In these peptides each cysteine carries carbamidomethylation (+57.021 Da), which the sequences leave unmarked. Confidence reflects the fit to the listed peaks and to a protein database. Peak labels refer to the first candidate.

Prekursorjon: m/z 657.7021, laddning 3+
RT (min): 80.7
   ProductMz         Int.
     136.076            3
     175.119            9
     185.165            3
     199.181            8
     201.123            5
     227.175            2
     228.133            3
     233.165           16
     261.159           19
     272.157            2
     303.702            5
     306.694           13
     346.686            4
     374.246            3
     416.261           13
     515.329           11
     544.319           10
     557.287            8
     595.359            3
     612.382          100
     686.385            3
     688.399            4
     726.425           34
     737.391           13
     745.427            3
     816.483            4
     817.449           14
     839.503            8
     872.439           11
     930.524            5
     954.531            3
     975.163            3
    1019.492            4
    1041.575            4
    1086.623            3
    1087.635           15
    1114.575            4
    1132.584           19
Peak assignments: {"y1 +R": 175.119, "y3 +QL": 416.261, "y4 +V": 515.329, "y5 +P": 612.382, "y5^2": 306.694, "y6 +N": 726.425, "y7 +L": 839.503, "y8 +D": 954.531, "y9 +S": 1041.575, "b2 +IF": 261.159, "b3 +I": 374.246, "b6 +KGE": 688.399, "b7 +E": 817.449, "b8 +I": 930.524, "b10 +SD": 1132.584, "y5-NH3": 595.359, "b10-H2O": 1114.575, "a2": 233.165, "int(IS)": 201.123, "int(LN)": 228.133}
Best hit: IFIKGEEISDLNPVQLR
Match confidence: 0.99
Modified residues: none | Elemental formula: C89H147N23O27 | Monoisotopic mass: 1970.0837 Da | Error: +0.4 ppm | Cleavages seen: 12 of 16 | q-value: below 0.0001 | Organism: Streptococcus mutans

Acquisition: The biological material was derived from Streptococcus mutans serotype C. Recorded for this sample: material: cytoplasmic membrane; medium: Terleckyj defined medium; genotype: sfp deletion. The digestion used trypsin. Instrument of acquisition: Q Exactive HF.